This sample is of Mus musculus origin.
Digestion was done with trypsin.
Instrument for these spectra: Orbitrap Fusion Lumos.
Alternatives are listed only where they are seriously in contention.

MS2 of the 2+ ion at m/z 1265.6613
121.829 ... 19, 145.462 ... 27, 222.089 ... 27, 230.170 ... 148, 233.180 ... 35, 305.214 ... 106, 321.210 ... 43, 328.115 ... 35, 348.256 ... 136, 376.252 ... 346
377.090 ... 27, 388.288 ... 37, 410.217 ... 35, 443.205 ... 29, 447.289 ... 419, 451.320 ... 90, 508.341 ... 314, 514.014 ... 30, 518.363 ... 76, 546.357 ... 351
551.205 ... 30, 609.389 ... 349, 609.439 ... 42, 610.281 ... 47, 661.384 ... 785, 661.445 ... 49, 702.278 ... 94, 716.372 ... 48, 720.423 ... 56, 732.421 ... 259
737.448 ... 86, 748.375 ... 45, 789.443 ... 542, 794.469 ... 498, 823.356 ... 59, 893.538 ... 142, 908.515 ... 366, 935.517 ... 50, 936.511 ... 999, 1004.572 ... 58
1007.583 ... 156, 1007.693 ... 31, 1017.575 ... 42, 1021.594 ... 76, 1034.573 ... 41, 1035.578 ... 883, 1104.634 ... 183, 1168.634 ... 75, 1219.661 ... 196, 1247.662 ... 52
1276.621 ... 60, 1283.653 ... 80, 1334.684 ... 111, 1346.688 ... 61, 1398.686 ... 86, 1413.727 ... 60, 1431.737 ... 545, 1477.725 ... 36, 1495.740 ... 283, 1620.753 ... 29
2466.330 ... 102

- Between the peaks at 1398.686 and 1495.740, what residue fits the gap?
  A gap of 97.054 fits proline (P), residue mass 97.053.

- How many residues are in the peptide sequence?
  19 amino acid residues.

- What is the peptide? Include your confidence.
  (+304.21)-AAVDAGFVPN(+0.98)DM(+15.99)QVGQTGK(+304.21)
Confidence: 99%
Alternative assignments: n/a

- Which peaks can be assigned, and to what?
  cleaved tag at 305.214 | internal PN(+0.98)D at 328.115 | a1 at 348.256 | b1 at 376.252 | b2 at 447.289 | y1 at 451.320 | y2 at 508.341 | a3 at 518.363 | b3 at 546.357 | y3 at 609.389 | b4 at 661.384 | internal PN(+0.98)DM(+15.99)QV at 702.278 | y11-CH4SO++ at 716.372 | y4-NH3 at 720.423 | b5 at 732.421 | y4 at 737.448 | y11++ at 748.375 | b6 at 789.443 | y5 at 794.469 | y6 at 893.538 | a7 at 908.515 | b7 at 936.511 | y7-NH3 at 1004.572 | a8 at 1007.583 | b8-H2O at 1017.575 | y7 at 1021.594 | b8 at 1035.578 | y8-CH4SO at 1104.634 | y8 at 1168.634 | a10 at 1219.661 | b10 at 1247.662 | y9 at 1283.653 | y10-CH4SO at 1334.684 | y10 at 1398.686 | y11-CH4SO at 1431.737 | y11-H2O at 1477.725 | y11 at 1495.740 | b13-NH3 at 1620.753

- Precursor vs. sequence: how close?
  Error in ppm: +2.0 (calculated m/z 1265.6588).

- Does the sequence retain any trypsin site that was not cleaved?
  Zero.